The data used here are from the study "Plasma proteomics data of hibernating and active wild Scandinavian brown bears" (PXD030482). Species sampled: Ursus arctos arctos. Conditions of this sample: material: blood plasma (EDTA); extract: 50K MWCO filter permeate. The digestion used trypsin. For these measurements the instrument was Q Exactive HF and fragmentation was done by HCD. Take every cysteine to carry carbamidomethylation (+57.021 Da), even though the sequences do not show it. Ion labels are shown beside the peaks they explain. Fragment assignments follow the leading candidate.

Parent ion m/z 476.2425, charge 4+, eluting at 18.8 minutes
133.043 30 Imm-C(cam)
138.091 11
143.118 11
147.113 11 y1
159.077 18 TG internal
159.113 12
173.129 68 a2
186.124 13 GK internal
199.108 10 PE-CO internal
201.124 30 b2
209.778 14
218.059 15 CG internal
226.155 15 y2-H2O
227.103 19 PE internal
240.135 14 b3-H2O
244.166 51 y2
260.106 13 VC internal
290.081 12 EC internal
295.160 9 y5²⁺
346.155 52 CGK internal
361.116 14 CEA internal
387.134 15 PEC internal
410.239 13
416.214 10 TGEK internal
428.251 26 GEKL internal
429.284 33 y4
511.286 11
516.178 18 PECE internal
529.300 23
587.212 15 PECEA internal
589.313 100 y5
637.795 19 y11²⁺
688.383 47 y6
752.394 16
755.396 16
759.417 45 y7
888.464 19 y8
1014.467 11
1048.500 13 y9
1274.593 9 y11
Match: VTGEKLPECEAVCGKPK (firm, 99%)
Modifications: only the fixed ones | Calculated monoisotopic mass: 1900.9387 Da | Precursor error: +1.2 ppm | Matched intensity: 85% | Bonds covered: 10 of 16 | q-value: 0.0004 | Neutral mass: 1900.941 Da | Order taken from the database: V1-T2, G3-L6, P7-E8, G14-K15